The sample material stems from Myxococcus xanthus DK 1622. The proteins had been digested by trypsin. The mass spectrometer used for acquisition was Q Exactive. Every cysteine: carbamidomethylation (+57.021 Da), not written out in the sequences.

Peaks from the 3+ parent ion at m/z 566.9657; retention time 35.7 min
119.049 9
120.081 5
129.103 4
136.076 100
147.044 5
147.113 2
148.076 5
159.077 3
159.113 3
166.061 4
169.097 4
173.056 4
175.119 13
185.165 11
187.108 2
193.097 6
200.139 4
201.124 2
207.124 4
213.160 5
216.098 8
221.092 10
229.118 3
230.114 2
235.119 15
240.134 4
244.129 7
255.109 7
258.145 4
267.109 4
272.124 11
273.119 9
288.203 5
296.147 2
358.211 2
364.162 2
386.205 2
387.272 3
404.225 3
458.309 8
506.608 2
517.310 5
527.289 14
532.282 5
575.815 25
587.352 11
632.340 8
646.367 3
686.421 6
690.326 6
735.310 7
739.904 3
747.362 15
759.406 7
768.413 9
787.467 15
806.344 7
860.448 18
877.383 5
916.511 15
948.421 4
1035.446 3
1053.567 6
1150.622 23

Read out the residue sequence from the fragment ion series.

The uncharged mass of the precursor at m/z 566.9657 (3+) is 1697.875 Da.

Series: y; read from: C-terminus; start: water plus a proton (19.018):
y1 175.119: +156.101 = R
y2 288.203: +113.084 = L/I
y3 387.272: +99.069 = V
y4 458.309: +71.037 = A
y5 587.352: +129.043 = E
y6 686.421: +99.069 = V
y7 787.467: +101.046 = T
y8 916.511: +129.044 = E
y9 1053.567: +137.056 = H
y10 1150.622: +97.055 = P
Interval from the last y ion to the full peptide (MH+): 548.26 = a stretch of undetermined residues

That gives [548.26]PHETVEAVLR; these steps do not settle the rest. Read L as L or I.

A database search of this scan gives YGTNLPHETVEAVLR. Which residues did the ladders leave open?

548.26 = YGTNL (calculated 548.259)
The peptide's calculated mass is 1697.874 Da.

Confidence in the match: 99%
Fragment annotation: 136.076 -> imm(Y), 159.077 -> int(GT), 175.119 -> y1, 185.165 -> int(VL-28), 193.097 -> a2, 201.124 -> int(TV), 207.124 -> int(PH-28), 213.160 -> int(VL), 216.098 -> int(TN), 221.092 -> b2, 229.118 -> int(VE), 235.119 -> int(PH), 255.109 -> int(GTN-18), 267.109 -> int(HE), 273.119 -> int(GTN), 288.203 -> y2, 364.162 -> int(PHE), 386.205 -> int(GTNL), 387.272 -> y3, 458.309 -> y4, 527.289 -> y9(2+), 575.815 -> y10(2+), 587.352 -> y5, 686.421 -> y6, 739.904 -> y13(2+), 759.406 -> y14-18(2+), 768.413 -> y14(2+), 787.467 -> y7, 916.511 -> y8, 1053.567 -> y9, 1150.622 -> y10
Looks chimeric with: VSAAAGDCEVR [z=2] - 187.108 -> b2, 258.145 -> b3, 735.310 -> y6, 806.344 -> y7, 877.383 -> y8, 948.421 -> y9